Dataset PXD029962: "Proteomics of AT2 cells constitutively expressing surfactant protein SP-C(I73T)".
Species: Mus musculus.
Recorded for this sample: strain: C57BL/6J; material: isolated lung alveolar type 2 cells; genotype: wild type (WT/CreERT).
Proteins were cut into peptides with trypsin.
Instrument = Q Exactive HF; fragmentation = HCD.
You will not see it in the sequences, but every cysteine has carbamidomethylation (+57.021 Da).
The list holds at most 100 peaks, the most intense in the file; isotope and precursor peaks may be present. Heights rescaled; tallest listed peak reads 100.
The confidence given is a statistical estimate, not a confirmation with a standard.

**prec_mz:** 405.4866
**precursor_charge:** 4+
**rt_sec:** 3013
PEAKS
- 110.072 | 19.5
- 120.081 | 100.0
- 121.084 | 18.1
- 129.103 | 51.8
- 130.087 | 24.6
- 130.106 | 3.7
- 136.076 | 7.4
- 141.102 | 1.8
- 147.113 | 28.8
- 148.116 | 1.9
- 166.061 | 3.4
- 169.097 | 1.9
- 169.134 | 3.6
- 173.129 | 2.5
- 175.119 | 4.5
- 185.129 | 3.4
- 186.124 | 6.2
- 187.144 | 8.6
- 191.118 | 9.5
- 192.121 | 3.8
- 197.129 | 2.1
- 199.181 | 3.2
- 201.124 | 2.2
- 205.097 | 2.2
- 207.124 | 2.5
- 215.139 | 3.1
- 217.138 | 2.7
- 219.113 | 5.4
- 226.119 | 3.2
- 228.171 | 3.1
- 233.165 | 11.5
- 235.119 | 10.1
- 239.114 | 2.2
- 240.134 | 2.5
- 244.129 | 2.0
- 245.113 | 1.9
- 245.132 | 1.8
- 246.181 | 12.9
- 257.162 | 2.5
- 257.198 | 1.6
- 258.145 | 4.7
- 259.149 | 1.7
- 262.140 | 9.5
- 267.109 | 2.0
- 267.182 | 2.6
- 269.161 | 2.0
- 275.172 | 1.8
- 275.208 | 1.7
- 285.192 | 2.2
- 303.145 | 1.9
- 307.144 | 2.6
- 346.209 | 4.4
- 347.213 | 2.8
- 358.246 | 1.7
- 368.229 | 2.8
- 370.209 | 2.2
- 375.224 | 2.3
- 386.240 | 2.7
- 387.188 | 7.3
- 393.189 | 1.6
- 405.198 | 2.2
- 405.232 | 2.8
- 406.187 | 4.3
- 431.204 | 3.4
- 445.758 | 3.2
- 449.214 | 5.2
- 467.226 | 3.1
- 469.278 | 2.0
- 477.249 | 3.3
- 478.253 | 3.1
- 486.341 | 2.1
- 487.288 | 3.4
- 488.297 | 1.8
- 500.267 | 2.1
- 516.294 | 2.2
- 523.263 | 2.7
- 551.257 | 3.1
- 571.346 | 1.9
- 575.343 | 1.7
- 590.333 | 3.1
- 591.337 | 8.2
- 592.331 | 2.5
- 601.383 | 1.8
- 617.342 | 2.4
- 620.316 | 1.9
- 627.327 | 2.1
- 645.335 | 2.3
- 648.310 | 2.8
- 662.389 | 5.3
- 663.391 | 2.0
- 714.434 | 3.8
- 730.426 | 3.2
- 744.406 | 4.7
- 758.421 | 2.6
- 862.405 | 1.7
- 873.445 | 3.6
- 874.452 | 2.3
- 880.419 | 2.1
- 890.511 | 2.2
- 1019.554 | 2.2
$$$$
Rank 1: TGKVTLEYRPVIDK
Confidence: near certain, 99%
Mods: none; Formula: C73H123N19O22; Precursor error: +5.1 ppm; Explained intensity: 31%; Protein match: Succinate dehydrogenase [ubiquinone] flavoprotein subunit, mitochondrial (Sdha, Q8K2B3); Organism: Mus musculus; Observed mass: 1617.917 Da
Ions assigned: 129.103 y1-H2O, 130.087 y1-NH3, 130.106 y1-H2O 13C, 136.076 immonium Y, 147.113 y1, 148.116 y1 13C, 244.129 y2-H2O, 245.113 y2-NH3, 262.140 y2, 269.161 b3-H2O, 285.192 int GKV, 358.246 a4, 368.229 b4-H2O, 375.224 y3, 386.240 b4, 431.204 int EYR-H2O, 445.758 y7++, 449.214 int EYR, 469.278 b5-H2O, 487.288 b5, 516.294 int YRPV, 571.346 y5, 617.342 y10++, 890.511 y7, 1019.554 y8